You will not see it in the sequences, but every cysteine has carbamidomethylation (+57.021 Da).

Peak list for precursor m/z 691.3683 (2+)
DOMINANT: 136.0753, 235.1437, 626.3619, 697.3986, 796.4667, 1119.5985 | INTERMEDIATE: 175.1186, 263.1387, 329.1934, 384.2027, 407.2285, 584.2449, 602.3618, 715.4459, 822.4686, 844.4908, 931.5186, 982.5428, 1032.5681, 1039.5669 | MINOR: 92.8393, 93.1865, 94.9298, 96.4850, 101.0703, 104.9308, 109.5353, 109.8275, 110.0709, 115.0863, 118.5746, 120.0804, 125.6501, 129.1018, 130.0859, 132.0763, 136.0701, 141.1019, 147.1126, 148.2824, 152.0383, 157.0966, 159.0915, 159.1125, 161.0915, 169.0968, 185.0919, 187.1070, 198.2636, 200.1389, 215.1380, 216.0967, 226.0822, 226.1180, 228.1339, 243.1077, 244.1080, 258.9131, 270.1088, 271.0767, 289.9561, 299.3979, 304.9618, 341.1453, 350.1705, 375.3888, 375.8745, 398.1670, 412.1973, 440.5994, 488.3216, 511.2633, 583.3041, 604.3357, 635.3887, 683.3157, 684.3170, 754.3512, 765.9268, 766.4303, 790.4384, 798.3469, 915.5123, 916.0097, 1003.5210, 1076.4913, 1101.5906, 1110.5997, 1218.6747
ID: YVSTSELNTVLR, firm, 99%
Monoisotopic mass: 1380.7249 Da; Mass error: -2.1 ppm; Source protein: Signal recognition particle receptor FtsY (ftsY, A0A2A6EEZ0); Position in protein: 78-89; Protein's organism: Prevotella intermedia; Measured neutral mass: 1380.722 Da
Ion assignments: y10 = 1119.5985; a2 = 235.1437; imm(Y) = 136.0753; b2 = 263.1387; y8 = 931.5186; y9 = 1032.5681; y6 = 715.4459; y5 = 602.3618; y1 = 175.1186; y7 = 844.4908; internal VS-18 = 169.0968; internal NT = 216.0967; y10-18 = 1101.5906; y11 = 1218.6747; y4 = 488.3216; internal LN = 228.1339; internal VS = 187.1070; b3 = 350.1705; internal LN-28 = 200.1389; internal VS-28 = 159.1125
Probably co-isolated: GDPAGWVAPVTPGR (2+, m/z 690.35): b3 = 270.1088; y3 = 329.1934; b4 = 341.1453; b5 = 398.1670; b6 = 584.2449; y6 = 626.3619; b7 = 683.3157; y7 = 697.3986; b8 = 754.3512; y8 = 796.4667; y9 = 982.5428; y10 = 1039.5669; y11 = 1110.5997

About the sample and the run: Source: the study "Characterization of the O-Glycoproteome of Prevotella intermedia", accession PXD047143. The sample derives from Prevotella intermedia ATCC 25611 = DSM 20706. Conditions of this sample: strain: ATCC 25611. Proteolysis was carried out with trypsin. The instrument used was Orbitrap Fusion Lumos.